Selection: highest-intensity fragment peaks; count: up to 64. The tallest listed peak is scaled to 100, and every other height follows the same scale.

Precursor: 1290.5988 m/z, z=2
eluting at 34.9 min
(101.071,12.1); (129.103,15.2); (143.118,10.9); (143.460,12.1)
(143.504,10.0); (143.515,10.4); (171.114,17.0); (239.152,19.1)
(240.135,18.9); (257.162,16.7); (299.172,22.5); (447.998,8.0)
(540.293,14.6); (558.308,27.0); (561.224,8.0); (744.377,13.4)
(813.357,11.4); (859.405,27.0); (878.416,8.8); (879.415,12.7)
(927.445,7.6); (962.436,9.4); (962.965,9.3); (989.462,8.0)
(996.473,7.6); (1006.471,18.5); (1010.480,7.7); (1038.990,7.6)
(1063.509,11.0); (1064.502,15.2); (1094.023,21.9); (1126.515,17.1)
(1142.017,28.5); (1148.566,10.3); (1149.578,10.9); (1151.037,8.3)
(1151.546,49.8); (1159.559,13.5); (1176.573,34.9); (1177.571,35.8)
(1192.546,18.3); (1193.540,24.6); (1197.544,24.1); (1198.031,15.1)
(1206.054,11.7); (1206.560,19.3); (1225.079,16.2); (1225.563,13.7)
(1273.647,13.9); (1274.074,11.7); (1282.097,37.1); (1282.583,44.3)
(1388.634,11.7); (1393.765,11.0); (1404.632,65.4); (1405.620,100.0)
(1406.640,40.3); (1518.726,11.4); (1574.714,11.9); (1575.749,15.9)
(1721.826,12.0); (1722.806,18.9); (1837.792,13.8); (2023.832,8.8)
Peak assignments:
ion	m/z
y7	813.357
y10	1192.546
y12	1404.632
y14	1574.714
y15	1721.826
b2	171.114
b3	299.172
b5	558.308
b7	744.377
b8	859.405
b9	1006.471
b10	1063.509
b11	1176.573
b12	1273.647
b13	1388.634
b20(2+)	1151.037
b5-18	540.293
b9-17	989.462
b11-17	1159.559
b20-18(2+)	1142.017
a2	143.118
p-17(2+)	1282.097
Imm-Q	101.071
b11 13C	1177.571
y10 13C	1193.540
Peptide: AVQKMGEDFGIPDEHIRFDDFGG
Posterior probability: 0.99
Runners-up: nothing close
Modifications: none
Precursor error: +3.1 ppm
Share of listed intensity explained: 42%
Bond coverage: 12 of 22
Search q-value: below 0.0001
Species: Cellulophaga lytica
Precursor neutral mass: 2579.183 Da

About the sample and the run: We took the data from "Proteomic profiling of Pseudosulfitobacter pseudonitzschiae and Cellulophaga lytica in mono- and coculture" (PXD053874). The study's record names Cellulophaga lytica and Pseudosulfitobacter pseudonitzschiae. Conditions of this sample: material: cells from agar colonies; medium: RMAR agar (1.2% agar). Protease for the digest: trypsin. Mass spectrometer: Orbitrap Exploris 480. Fragmentation method: HCD.